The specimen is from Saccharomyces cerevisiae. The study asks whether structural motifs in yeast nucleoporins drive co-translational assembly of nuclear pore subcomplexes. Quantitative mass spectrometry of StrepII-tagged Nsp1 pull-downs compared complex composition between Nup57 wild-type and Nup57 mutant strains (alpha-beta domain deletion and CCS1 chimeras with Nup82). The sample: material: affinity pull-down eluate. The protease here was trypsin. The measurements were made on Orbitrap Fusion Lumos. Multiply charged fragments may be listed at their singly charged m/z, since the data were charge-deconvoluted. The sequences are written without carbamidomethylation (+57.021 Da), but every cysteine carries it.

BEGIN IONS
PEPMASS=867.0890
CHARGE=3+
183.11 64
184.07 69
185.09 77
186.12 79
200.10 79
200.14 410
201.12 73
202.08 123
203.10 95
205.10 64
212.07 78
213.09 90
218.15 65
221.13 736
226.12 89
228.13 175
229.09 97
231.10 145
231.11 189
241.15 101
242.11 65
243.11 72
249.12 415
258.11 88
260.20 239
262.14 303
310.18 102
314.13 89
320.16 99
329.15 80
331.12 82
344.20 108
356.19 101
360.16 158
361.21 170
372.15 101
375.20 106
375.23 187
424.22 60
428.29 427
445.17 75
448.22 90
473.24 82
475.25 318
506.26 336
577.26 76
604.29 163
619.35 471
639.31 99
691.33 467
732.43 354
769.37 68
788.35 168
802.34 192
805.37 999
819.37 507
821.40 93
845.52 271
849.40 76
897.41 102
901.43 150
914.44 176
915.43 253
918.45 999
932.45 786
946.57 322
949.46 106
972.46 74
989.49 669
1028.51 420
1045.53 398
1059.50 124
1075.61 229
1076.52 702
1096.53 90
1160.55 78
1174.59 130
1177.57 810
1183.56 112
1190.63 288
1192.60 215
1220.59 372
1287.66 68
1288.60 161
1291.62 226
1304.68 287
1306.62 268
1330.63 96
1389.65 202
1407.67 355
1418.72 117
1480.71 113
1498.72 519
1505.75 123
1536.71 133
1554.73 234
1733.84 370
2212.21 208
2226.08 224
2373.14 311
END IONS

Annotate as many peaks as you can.
  262.14 y2
  361.21 y3
  475.25 y4
  604.29 y5
  691.33 y6
  805.37 y7
  918.45 y8
  989.49 y9
  1076.52 y10
  1177.57 y11
  1306.62 y12
  1407.67 y13
  1554.73 y14
  249.12 b2
  320.16 b3
  448.22 b4
  577.26 b5
  819.37 b7
  932.45 b8
  1045.53 b9
  1192.60 b10
  788.35 y7-17
  901.43 y8-17
  972.46 y9-17
  1059.50 y10-17
  1160.55 y11-17
  1288.60 y12-18
  1389.65 y13-18
  1536.71 y14-18
  231.11 b2-18
  802.34 b7-17
  914.44 b8-18
  915.43 b8-17
  1028.51 b9-17
  1174.59 b10-18
  221.13 a2
  184.07 int. NS-18
  200.10 int. AQ
  200.14 int. LN-28
  202.08 int. NS
  203.10 int. TE-28
  213.09 int. TE-18
  228.13 int. LN
  231.10 int. TE
  243.11 int. NQ
  258.11 int. QE
  329.15 int. AQE
  331.12 int. NSE
  356.19 int. NQL
  372.15 int. QEN
  445.17 int. NSEN

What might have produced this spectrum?
TFAQENQLLFTETSALNSENVDK (confidence 99%)

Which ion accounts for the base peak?
Identity of m/z 805.37: y7 - the last 7 residues (NSENVDK), charge 1+.